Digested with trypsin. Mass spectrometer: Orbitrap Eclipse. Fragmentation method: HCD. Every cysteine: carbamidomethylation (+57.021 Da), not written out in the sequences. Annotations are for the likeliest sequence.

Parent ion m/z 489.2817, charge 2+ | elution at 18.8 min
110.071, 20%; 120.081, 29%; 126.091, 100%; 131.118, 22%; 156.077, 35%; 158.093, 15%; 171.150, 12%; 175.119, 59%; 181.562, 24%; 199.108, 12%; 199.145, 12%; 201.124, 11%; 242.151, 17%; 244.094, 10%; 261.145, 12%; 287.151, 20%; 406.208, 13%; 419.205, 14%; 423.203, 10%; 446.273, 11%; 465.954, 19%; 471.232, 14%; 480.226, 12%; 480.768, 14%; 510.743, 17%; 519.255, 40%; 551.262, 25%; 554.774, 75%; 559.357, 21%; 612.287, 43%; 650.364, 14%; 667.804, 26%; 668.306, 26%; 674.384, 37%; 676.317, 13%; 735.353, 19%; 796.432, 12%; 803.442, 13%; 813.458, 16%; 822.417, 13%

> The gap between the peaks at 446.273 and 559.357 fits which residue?
The separation is 113.084, consistent with leucine or isoleucine (L/I) at residue mass 113.084.

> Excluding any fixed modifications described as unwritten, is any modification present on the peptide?
Yes, the peptide bears acetylation on K6.

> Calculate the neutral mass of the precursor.
Multiplying (m/z − 1.00728) by 2 gives a neutral mass of 976.549 Da.

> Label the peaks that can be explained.
175.119 -> y1, 446.273 -> y3, 559.357 -> y4, 674.384 -> y5, 419.205 -> b3, 803.442 -> b6, 158.093 -> y1-NH3, 813.458 -> y6-NH3, 287.151 -> b2-NH3, 480.768 -> p-NH3 2+, 120.081 -> imm F, 126.091 -> imm K(ac)-NH3

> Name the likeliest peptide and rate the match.
FRDITK(ac)R [0.99]